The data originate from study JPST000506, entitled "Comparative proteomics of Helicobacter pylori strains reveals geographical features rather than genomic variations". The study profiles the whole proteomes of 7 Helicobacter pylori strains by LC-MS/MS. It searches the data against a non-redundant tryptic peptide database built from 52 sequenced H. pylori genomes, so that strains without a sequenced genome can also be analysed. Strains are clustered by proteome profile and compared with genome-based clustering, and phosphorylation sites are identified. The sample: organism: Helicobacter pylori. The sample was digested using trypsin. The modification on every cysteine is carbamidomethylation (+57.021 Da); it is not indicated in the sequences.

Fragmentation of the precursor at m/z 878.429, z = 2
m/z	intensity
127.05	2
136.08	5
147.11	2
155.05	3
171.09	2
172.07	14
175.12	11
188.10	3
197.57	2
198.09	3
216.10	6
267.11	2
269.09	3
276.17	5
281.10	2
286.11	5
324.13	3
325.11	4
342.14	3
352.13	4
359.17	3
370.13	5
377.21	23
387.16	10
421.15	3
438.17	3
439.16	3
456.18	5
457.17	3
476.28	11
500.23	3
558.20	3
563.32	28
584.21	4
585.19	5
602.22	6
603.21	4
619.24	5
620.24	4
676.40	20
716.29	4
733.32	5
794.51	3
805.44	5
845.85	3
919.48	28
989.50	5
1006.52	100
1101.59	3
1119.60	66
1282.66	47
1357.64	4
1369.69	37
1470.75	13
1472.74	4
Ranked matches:
* GNNTSYISNEISVTTR, very high
Modifications: none
Theoretical neutral mass: 1754.8435 Da
Cleavages seen: 14 of 15
Neutral mass: 1754.843 Da
Marked peaks: 1006.52 [y9], 1119.60 [y10], 1282.66 [y11], 1369.69 [y12], 919.48 [y8], 563.32 [y5], 377.21 [y3], 676.40 [y6], 172.07 [b2], 1470.75 [y13], 175.12 [y1], 476.28 [y4], 387.16 [b4], 216.10 [int(NT)], 370.13 [b4-NH3], 286.11 [b3], 136.08 [imm. Y], 733.32 [b7-NH3], 805.44 [y7], 619.24 [b6-H2O], 456.18 [b5-H2O], 276.17 [y2], 620.24 [b6-NH3], 188.10 [int(NT-CO)], 1101.59 [y10-H2O], 155.05 [b2-NH3], 359.17 [a4], 457.17 [b5-NH3], 269.09 [b3-NH3], 198.09 [int(NT-H2O)]